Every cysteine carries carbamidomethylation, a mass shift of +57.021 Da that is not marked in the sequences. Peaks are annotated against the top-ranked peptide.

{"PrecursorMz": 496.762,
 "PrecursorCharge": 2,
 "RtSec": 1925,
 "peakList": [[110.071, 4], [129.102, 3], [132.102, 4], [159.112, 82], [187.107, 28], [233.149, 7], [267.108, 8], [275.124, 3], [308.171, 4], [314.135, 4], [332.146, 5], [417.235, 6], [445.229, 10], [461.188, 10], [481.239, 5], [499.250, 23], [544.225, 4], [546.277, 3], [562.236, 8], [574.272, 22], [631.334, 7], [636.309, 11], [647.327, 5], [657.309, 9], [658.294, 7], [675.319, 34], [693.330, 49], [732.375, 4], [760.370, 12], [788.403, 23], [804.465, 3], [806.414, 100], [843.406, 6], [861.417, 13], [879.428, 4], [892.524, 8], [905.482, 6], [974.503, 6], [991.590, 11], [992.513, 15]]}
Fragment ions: y1 +L = 132.102; y2 +T = 233.149; y4 +HE = 499.250; y5 +H = 636.309; y6 +G = 693.330; y7 +I = 806.414; y8 +V = 905.482; b2 +SV = 187.107; b6 = 631.334; b7 +E = 760.370; b8 +T = 861.417; y4-H2O = 481.239; y6-H2O = 675.319; y7-H2O = 788.403; b8-H2O = 843.406; a2 = 159.112; a7 = 732.375; precursor = 992.513; internal HE = 267.108; internal HH = 275.124; internal IGH = 308.171; internal GHH = 332.146; internal IGHH = 445.229; internal GHHE = 461.188; immonium H = 110.071
Putative peptide: SVIGHHETL
Conf.: 99%
Formula: C43H69N13O14 | Calculated mass: 991.5087 Da | From protein: Carbohydrate sulfotransferase 10 (CHST10, O43529) | Position in protein: 278-286 | Precursor neutral mass: 991.509 Da | Residues whose order the peaks leave open: none

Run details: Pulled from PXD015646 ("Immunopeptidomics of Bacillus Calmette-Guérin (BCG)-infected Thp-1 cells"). Recorded for this sample: organism: Homo sapiens infected with Mycobacterium bovis BCG; strain: THP-1; material: macrophage-like cells (PMA-differentiated); treatment: infection with BCG-GFP; extract: HLA class I-bound peptides (W6/32 immunoprecipitation); fraction: pooled even HPLC fractions. Protease: none. Data acquired on Orbitrap Fusion Lumos.